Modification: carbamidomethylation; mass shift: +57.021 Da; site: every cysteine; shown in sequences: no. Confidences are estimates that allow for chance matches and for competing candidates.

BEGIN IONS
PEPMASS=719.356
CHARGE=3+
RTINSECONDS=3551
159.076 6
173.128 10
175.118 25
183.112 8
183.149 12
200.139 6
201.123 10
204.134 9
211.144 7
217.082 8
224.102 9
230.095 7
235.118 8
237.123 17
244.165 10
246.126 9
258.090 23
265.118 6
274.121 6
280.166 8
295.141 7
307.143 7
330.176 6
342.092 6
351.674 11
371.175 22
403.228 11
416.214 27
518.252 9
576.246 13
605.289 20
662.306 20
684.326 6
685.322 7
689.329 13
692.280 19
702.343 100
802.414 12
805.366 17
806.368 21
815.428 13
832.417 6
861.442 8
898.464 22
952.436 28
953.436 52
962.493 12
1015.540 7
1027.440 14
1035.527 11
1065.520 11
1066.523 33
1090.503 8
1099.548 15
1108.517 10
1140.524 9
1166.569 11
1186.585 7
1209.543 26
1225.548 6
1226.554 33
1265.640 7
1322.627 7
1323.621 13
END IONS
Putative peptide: SAMSVQSSLVMHPIYAYGSK [good, 90%]
PTMs: none | Elemental formula: C95H150N24O29S2 | Explained intensity: 12% | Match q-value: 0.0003 | Organism: Zalophus californianus | Observed mass: 2155.046 Da | Residues whose order the peaks leave open: S1-A2, M3-L9, P13-K20
Ion assignments: 898.464 y8, 1035.527 y9, 1166.569 y10, 1265.640 y11, 159.076 b2, 832.417 y15-NH3++, 953.436 b18-NH3++
Further peaks fit a co-eluting peptide: SEQLTDHSEISLLPSDIDR, 3+, precursor 719.02. Ions: 175.118 y1, 217.082 b2, 403.228 y3, 605.289 y5, 702.343 y6, 815.428 y7, 1015.540 y9, 1027.440 b9, 1140.524 b10

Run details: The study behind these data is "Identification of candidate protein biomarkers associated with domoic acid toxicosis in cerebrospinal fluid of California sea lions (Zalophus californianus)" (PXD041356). This sample is of Zalophus californianus origin. The protease here was trypsin. The instrument in this experiment was Orbitrap Fusion Lumos.